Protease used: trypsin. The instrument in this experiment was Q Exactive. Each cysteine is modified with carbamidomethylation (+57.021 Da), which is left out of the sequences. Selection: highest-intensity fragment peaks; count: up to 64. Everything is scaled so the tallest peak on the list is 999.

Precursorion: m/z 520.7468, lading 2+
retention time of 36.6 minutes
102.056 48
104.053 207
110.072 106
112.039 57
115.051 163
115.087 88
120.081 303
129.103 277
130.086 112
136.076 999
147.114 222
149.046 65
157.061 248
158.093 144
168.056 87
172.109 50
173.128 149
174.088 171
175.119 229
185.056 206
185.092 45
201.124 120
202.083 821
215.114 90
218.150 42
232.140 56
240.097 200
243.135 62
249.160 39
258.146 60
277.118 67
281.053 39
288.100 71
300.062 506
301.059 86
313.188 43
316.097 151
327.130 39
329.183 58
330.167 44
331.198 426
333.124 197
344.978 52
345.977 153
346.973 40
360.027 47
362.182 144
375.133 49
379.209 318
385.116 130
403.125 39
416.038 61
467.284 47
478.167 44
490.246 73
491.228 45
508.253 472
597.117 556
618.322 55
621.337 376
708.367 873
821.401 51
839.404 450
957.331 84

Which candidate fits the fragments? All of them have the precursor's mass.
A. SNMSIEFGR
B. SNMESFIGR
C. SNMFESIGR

Answer A: SNMSIEFGR. Matching b and y ions: 9 for A, 6 for B and 6 for C.

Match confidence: 99%
Annotated peaks: 708.37 y6+; 202.08 b2+; 508.25 y4+; 839.40 y7+; 621.34 y5+; 379.21 y3+; 120.08 Imm-F; 175.12 y1+; 104.05 Imm-M; 185.06 b2-NH3+; 333.12 b3+; 174.09 a2+; 316.10 b3-NH3+; 173.13 internal SI-CO; 158.09 y1-NH3+; 362.18 y3-NH3+; 201.12 internal SI; 215.11 y2-NH3+; 490.25 y4-H2O+; 277.12 internal EF; 243.14 internal IE; 232.14 y2+; 821.40 y7-H2O+; 102.06 Imm-E; 491.23 y4-NH3+; 330.17 internal SIE; 403.13 b4-NH3+